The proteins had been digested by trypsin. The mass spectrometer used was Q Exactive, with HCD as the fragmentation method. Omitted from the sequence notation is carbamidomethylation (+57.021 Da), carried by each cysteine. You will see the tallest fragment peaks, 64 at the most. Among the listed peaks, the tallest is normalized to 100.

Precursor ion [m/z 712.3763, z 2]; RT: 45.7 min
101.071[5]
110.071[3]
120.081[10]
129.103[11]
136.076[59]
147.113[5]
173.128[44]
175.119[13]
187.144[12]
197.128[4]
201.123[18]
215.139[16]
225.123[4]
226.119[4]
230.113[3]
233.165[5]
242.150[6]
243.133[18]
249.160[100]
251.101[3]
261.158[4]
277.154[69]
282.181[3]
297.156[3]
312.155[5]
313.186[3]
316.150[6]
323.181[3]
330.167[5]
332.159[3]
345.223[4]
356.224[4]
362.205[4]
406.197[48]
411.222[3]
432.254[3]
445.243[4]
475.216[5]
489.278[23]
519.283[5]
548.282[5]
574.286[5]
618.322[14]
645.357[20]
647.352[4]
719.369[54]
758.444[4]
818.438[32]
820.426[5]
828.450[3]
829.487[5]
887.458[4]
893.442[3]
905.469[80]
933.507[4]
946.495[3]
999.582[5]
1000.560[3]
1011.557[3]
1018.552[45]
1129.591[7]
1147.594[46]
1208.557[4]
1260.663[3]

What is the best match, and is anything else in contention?
- YLELSVTEGSGIR [0.99]

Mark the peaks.
Imm-Y at 136.076 | int(LS-28) at 173.128 | y1 at 175.119 | int(LS) at 201.123 | int(LE-28) at 215.139 | int(LE-18) at 225.123 | int(LE) at 243.133 | a2 at 249.160 | b2 at 277.154 | int(ELS-18) at 312.155 | int(ELS) at 330.167 | y3 at 345.223 | b3 at 406.197 | y4 at 432.254 | y5 at 489.278 | b4 at 519.283 | y6 at 618.322 | y7 at 719.369 | y8 at 818.438 | y9-18 at 887.458 | y9 at 905.469 | y10 at 1018.552 | y11-18 at 1129.591 | y11 at 1147.594

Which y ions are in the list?
y1, y3, y4, y5, y6, y7, y8, y9, y10 and y11.

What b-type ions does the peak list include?
b2, b3 and b4.

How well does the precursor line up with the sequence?
By calculation the m/z is 712.3750, which means an error of +1.8 ppm.

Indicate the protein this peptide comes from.
Aminopeptidase (PSYICH_LOCUS12118, A0A9P0D8E9), residues 799 to 811.